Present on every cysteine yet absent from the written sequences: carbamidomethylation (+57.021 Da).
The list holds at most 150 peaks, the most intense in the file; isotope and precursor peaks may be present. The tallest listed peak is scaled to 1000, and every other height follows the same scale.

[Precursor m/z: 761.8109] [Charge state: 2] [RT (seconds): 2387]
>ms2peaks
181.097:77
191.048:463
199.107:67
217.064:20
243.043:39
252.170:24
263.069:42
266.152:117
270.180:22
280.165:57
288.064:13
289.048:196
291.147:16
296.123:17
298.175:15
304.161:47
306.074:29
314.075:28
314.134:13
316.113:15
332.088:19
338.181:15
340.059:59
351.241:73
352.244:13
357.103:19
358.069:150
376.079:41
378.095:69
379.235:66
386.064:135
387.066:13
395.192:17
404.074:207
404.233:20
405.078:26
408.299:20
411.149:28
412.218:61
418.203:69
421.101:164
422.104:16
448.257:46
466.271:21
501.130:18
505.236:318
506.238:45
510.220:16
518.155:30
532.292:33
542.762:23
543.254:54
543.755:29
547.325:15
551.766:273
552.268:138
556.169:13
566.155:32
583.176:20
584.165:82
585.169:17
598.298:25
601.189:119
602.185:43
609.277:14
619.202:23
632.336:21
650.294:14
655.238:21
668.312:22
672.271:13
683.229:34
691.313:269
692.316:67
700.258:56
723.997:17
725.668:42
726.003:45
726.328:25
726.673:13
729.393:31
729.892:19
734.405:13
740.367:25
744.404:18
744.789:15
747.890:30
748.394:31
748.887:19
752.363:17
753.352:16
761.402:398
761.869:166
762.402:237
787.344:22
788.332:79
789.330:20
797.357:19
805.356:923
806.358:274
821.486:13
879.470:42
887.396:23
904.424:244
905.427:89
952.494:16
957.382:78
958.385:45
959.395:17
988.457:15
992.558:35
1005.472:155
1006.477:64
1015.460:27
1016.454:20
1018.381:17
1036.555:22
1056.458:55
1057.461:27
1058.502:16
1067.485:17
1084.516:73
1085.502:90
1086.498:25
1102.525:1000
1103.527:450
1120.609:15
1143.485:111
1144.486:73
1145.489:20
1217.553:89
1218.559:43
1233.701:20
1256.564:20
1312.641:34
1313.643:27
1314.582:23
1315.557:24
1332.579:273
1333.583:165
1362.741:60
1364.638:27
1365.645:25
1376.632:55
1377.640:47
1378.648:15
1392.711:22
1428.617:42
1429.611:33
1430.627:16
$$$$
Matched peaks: 304.161 y2, 418.203 y3, 505.236 y4, 691.313 y5, 805.356 y6, 904.424 y7, 1005.472 y8, 1102.525 y9, 551.766 y9^2+, 1217.553 y10, 609.277 y10^2+, 1332.579 y11, 191.048 b1, 306.074 b2, 421.101 b3, 518.155 b4, 619.202 b5, 1018.381 b8, 787.344 y6-18, 788.332 y6-17, 887.396 y7-17, 1084.516 y9-18, 1085.502 y9-17, 542.762 y9-18^2+, 543.254 y9-17^2+, 1315.557 y11-17, 288.064 b2-18, 357.103 b3-64, 601.189 b5-18, 700.258 b6-18, 181.097 internal PT-18, 199.107 internal PT, 280.165 internal PTV-18, 296.123 internal DPT-18, 298.175 internal PTV, 314.134 internal DPT, 412.218 internal PTVN, 598.298 internal PTVNW, 422.104 b3 iso1, 506.238 y4 iso1, 543.755 y9-17^2+ iso1, 552.268 y9^2+ iso1, 692.316 y5 iso1, 789.330 y6-17 iso1, 806.358 y6 iso1, 905.427 y7 iso1, 1006.477 y8 iso1, 1086.498 y9-17 iso1, 1103.527 y9 iso1, 1218.559 y10 iso1, 1333.583 y11 iso1
Interpretation: [Carbamyl]-M[Oxidation]DDPTVNWSNER 99%
Modified residues: carbamylation on the N-terminus and oxidation on M1
Elemental formula: C61H91N19O25S
Theoretical neutral mass: 1521.6154 Da
Error: -5.4 ppm
Explained intensity: 61%
Bonds covered: 10 of 11
Species: Homo sapiens
Observed mass: 1521.607 Da
Residues whose order the peaks leave open: E11-R12

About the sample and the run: The sample originates from Homo sapiens. Recorded for this sample: strain: BT-474; material: cultured breast cancer cells; extract: full proteome, hydrophilic strong anion exchange fractionation; fraction: 17. Proteolytic enzyme: trypsin. Acquired with HCD fragmentation.